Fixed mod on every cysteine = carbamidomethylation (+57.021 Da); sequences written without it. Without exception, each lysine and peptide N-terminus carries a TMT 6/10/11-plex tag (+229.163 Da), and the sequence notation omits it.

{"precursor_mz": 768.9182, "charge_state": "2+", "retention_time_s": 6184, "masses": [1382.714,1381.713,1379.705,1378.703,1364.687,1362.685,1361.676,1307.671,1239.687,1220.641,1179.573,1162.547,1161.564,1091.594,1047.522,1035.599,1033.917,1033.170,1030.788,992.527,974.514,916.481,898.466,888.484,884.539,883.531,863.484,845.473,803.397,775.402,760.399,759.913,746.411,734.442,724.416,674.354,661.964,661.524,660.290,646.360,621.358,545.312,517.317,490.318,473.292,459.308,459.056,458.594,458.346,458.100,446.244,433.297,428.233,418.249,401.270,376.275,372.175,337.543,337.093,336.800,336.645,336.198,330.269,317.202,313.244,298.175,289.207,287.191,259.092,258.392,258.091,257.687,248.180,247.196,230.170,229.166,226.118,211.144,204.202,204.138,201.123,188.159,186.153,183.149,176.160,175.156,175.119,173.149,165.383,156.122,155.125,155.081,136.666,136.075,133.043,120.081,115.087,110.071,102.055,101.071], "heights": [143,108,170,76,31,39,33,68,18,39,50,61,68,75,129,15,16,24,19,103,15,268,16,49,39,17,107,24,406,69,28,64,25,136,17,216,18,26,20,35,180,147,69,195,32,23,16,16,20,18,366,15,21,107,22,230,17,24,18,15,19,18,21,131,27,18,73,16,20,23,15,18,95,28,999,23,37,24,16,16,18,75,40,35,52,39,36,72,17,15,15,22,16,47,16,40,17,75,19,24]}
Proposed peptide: SEVEELMNK [0.99]
Modifications: only the fixed ones; Molecular formula: C60[13C]8H115N13[15N]2O22S; Mass error: -3.4 ppm; Intensity explained: 66%; Source protein: Rho GTPase-activating protein 10 (Arhgap10, Q6Y5D8); Protein's organism: Mus musculus; Measured neutral mass: 1535.822 Da; Stretches of unproven order: none
Peaks accounted for:
ion	m/z
y1	376.275
y2	490.318
y3	621.358
y4	734.442
y5	863.484
y6	992.527
y7	1091.594
y8	1220.641
b1	317.202
b2	446.244
b3	545.312
b4	674.354
b5	803.397
b6	916.481
b7	1047.522
b8	1161.564
y2-17	473.292
y5-18	845.473
y6-18	974.514
b2-18	428.233
b6-18	898.466
a1	289.207
a2	418.249
a3	517.317
a4	646.360
a5	775.402
a6	888.484
precursor-18(2+)	759.913
precursor-17(2+)	760.399
internal-EE	259.092
internal-EEL	372.175
imm. E	102.055
intact tag	230.170

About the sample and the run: Species of origin: Mus musculus. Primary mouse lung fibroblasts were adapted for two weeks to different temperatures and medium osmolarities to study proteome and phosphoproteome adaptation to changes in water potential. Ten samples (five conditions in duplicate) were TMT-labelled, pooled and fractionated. Sample details: material: primary lung fibroblasts; tmt channels: control, hypoosmotic, hyperosmotic, low temperature, high temperature (duplicates) mixed in one run. Proteolysis was carried out with trypsin. Measured on Q Exactive (HCD).